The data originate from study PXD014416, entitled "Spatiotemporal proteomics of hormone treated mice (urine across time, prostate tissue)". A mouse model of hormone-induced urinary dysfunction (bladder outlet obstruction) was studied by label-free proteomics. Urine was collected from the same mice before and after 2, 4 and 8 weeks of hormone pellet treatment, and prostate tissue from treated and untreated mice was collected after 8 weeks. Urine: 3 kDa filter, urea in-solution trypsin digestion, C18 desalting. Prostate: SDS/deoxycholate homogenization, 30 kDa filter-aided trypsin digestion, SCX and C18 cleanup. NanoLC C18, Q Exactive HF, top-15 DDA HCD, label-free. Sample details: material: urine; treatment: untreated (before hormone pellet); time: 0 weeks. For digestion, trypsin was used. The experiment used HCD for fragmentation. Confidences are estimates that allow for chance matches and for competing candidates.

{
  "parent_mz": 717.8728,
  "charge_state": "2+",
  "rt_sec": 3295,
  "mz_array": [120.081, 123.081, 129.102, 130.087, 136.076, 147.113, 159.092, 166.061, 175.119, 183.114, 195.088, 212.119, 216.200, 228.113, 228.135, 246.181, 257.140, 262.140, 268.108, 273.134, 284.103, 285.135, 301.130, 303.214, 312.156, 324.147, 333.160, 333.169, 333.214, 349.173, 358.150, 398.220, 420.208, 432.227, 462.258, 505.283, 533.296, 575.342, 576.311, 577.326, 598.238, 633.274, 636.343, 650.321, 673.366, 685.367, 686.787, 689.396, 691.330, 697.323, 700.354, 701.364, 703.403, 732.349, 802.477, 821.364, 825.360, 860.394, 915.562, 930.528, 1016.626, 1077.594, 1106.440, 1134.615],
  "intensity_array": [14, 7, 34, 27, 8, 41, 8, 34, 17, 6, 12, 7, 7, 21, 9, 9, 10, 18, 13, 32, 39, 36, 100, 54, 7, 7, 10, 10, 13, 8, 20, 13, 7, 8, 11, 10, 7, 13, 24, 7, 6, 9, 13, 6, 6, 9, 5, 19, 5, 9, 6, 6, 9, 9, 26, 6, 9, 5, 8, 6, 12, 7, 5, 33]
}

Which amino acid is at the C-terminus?
That is lysine (K).

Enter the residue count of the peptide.
Its length is 12 residues.

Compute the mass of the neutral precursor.
(m/z − 1.00728) × 2 = 1433.731 Da.

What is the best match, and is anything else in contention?
YHGFQVQLESVK
Certainty: near certain

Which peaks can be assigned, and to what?
y_1 +K (147.113), y_2 +V (246.181), y_3 +S (333.214), y_4 +E (462.258), y_5 +L (575.342), y_6 +Q (703.403), y_7 +V (802.477), y_8 +Q (930.528), y_9 +F (1077.594), y_10 +G (1134.615), y_11 2+ +H (636.343), b_2 +YH (301.130), b_3 +G (358.150), b_5 +FQ (633.274), b_6 +V (732.349), b_7 +Q (860.394), y_1-H2O (129.102), y_1-NH3 (130.087), a_2 (273.134), int. HG (195.088), int. QV (228.135), int. GFQV (432.227), Imm-F (120.081), Imm-Y (136.076)

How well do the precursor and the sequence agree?
Referenced to the computed m/z of 717.8724, the error is +0.5 ppm.

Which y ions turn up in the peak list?
y1, y2, y3, y4, y5, y6, y7, y8, y9, y10 and y11.

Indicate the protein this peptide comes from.
Guanylate cyclase activator 2B (Guca2b, O09051), residues 26 to 37.

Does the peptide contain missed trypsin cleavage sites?
Zero missed sites.